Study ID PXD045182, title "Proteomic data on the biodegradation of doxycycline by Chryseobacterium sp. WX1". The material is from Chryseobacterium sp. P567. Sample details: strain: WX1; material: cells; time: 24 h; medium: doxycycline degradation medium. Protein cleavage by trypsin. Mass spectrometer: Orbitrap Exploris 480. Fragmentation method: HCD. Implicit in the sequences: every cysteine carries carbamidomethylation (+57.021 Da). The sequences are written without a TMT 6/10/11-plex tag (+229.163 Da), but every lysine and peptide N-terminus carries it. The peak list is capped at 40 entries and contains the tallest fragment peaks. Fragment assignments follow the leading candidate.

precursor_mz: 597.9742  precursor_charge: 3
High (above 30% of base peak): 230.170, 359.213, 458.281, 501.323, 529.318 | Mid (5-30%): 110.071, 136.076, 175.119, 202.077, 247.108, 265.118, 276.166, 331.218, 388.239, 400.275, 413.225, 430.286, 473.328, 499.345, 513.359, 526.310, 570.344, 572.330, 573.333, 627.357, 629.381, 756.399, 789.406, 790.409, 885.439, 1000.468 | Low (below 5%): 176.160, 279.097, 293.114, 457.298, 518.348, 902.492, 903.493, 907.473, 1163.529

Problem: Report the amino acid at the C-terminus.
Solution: The residue is arginine (R).

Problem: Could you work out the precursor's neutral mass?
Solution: From (m/z − 1.00728) × 3 we get 1790.901 Da.

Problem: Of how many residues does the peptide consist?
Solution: A total of 13 residues.

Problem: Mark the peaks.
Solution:
b3 501.323
cleaved tag 230.170
imm Y 136.076
b4 629.381
b2 388.239
y5 627.357
y1 175.119
y3 413.225
y8 1000.468
imm H 110.071
y6 756.399
a3 473.328
y7 885.439
y4 526.310
y2 276.166
b6 907.473
y9 1163.529

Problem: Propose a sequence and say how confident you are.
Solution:
- ASIQYDEETLHTR [0.99]

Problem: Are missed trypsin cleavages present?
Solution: None.